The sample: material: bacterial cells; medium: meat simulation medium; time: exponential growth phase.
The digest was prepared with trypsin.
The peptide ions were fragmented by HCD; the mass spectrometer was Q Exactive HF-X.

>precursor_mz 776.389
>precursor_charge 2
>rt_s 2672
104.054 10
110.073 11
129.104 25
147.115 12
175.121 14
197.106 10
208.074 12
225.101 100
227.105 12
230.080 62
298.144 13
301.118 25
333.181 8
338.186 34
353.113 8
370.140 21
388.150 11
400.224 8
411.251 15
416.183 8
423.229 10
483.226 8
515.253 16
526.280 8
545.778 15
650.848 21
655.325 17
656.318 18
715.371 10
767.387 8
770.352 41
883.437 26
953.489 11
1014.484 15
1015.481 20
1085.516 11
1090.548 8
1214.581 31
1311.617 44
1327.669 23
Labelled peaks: 110.073 immonium H, 129.104 y1-H2O, 147.115 y1, 197.106 a2, 225.101 b2, 338.186 b3, 423.229 y3, 767.387 precursor-H2O++, 1214.581 y10, 1327.669 y11
Top hit: SHLGSDYQQLFEK
How sure: 90%
Formula: C69H102N18O23
Monoisotopic mass: 1550.7365 Da
Explained intensity: 34%
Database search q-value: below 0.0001
From protein: Tyrosine-protein phosphatase (KIJ12_08770, A0A9Q3SWT8)
Stretches of unproven order: S1-H2, G4-L10, F11-E12